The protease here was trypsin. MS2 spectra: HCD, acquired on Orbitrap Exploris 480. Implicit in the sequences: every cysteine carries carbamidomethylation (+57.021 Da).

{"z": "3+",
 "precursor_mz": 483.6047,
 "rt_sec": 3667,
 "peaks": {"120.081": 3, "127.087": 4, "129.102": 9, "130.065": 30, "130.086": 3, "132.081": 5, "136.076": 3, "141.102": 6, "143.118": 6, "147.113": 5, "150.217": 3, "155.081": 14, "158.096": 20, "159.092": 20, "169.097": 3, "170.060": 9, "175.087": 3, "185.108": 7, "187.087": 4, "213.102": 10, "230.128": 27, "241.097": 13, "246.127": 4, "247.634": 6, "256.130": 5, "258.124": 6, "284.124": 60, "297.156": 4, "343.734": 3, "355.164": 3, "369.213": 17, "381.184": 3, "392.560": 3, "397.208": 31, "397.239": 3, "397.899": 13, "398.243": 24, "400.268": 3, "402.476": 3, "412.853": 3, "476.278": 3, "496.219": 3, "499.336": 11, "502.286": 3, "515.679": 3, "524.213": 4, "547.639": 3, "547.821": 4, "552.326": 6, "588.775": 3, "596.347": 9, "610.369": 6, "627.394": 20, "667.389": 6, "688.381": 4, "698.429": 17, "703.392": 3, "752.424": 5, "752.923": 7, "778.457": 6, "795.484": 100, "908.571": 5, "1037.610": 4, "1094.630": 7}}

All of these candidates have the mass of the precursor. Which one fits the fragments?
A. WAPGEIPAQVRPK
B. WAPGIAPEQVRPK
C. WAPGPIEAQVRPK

WAPGEIPAQVRPK, labeled A.

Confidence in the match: 99%
Fragment matches:
127.087  int(PG-CO)
129.102  y1-H2O
130.086  y1-NH3
141.102  int(AP-CO)
147.113  y1
155.081  int(PG)
159.092  Imm-W
169.097  int(AP)
230.128  a2
258.124  b2
284.124  int(PGE)
297.156  int(PAQ)
355.164  int(APGE)
397.208  int(PGEI)
397.899  y11+++
398.243  y7++
400.268  y3
499.336  y4
547.821  y10++
552.326  int(PAQVR)
596.347  y11++
610.369  y5-NH3
627.394  y5
698.429  y6
778.457  y7-NH3
795.484  y7
908.571  y8
1037.610  y9
1094.630  y10